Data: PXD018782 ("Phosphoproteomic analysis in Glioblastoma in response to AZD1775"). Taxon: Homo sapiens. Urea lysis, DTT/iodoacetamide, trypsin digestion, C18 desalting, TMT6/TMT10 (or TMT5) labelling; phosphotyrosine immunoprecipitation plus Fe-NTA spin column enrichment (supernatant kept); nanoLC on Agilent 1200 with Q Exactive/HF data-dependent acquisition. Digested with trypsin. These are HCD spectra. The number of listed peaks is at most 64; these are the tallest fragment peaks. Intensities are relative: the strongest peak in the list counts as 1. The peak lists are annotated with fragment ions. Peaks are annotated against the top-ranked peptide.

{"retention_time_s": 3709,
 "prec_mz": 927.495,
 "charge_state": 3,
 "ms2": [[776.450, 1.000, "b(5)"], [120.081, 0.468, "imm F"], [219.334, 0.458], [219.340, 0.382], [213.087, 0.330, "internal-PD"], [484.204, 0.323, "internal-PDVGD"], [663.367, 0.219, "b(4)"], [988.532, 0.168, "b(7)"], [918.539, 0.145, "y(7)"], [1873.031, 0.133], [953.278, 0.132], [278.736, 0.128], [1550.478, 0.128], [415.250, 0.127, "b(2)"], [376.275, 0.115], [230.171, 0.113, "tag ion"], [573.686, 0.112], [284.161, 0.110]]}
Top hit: [TMT6plex]-ANFTLPDVGDFLDEVLFIELQR
Certainty: toss-up, 60%
Also possible: none close
Measured neutral mass: 2779.463 Da